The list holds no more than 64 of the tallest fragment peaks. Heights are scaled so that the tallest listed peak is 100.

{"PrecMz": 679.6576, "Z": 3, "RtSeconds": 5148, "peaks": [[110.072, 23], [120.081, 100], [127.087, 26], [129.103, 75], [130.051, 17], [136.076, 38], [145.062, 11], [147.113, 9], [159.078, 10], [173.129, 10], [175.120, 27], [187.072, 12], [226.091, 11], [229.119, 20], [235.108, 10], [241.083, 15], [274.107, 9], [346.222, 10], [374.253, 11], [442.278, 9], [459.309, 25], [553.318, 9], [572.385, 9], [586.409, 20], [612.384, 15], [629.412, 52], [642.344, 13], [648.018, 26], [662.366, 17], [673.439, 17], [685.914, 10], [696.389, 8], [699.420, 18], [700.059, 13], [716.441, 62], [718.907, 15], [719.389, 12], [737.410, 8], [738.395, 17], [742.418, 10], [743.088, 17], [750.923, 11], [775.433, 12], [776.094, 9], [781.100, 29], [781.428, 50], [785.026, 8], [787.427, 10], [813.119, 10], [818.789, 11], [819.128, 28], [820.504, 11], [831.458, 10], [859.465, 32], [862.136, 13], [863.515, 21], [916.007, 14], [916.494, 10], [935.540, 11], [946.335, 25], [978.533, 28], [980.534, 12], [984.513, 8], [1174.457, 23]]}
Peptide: SGEGQDDAGELDFSGLLK[+43.0058]R (0.90)
Modified residues: carbamylation on K18
Molecular formula: C84H133N25O34
Calculated mass: 2035.9447 Da
Share of listed intensity explained: 36%
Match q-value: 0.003
Protein: Myosin-binding protein C, slow-type isoform X1 (MYBPC1, A0A6J0U5T7)
Organism: Pogona vitticeps
Neutral mass: 2035.951 Da
Interpreted peaks: imm F 120.081 | b2 145.062 | y1 175.120 | b3 274.107 | y2 346.222 | y3-NH3 442.278 | y3 459.309 | y4 572.385 | y5-NH3 612.384 | y5 629.412 | y6-NH3 699.420 | y6 716.441 | y7 863.515 | b10 946.335 | y8 978.533 | b12 1174.457

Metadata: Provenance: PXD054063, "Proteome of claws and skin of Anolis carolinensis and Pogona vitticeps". Species listed for the study: Anolis carolinensis and Pogona vitticeps. Sample details: material: back skin. Proteins were digested with trypsin. Data were collected with HCD fragmentation on Orbitrap Exploris 480.